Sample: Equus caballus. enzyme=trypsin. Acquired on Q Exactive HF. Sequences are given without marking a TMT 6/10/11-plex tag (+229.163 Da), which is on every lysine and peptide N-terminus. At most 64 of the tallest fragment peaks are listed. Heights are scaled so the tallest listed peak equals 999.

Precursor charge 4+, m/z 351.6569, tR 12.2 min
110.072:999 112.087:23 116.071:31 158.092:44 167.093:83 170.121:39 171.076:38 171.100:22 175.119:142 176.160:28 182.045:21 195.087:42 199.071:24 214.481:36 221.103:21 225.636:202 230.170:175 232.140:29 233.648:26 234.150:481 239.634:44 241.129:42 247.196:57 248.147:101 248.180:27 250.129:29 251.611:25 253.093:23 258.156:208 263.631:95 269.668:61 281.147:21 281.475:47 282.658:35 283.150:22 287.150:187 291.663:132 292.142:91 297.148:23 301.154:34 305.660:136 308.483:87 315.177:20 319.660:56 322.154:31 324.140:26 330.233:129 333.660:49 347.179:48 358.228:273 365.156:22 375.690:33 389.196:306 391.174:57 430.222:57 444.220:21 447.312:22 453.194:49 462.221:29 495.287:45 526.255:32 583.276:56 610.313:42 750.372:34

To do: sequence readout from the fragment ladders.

Precursor m/z 351.6569 at 4+ works out to 1402.598 Da neutral mass.

y series, read from the C-terminus, starting from water plus a proton (19.018):
y1 175.119: +156.101 = R
y2 322.154: +147.035 = M(+15.99)
y3 453.194: +131.040 = M
From the last y ion to the intact peptide (MH+): 950.41 = residues not identified by this step

b ions read from the N-terminal end; the starting point is a proton (1.007):
b1 358.228: +357.221 = Q with the terminal +229.16
b2 495.287: +137.059 = H
b3 610.313: +115.026 = D

Across the two ladders, b 610.313 to the complement of y 453.194: 341.11 = residues not identified by this step

Result: QHD<341.11>MM(ox)R, incomplete where a mass is shown.

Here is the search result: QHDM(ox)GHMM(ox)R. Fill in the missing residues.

M(ox)GH weighs 341.116, for the gap of 341.11.
Peptide mass: 1402.611 Da (calculated).

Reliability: high, 85%
Other candidates: QHDM(ox)GHM(ox)MR	very low, 15%
Matched peaks (first sequence): y1 at 175.12 | y2 at 322.15 | y3 at 453.19 | y5++ at 324.14 | b1 at 358.23 | b2 at 495.29 | b2++ at 248.15 | b3 at 610.31 | b3++ at 305.66 | y1-NH3 at 158.09 | y2-CH4SO at 258.16 | y3-CH4SO at 389.20 | y4-CH4SO at 526.26 | y5-CH4SO at 583.28 | y5-CH4SO++ at 292.14 | b2-NH3++ at 239.63 | b3-NH3++ at 297.15 | b5-CH4SO at 750.37 | a1 at 330.23 | imm H at 110.07 | imm R-NH3 at 112.09 | whole tag at 230.17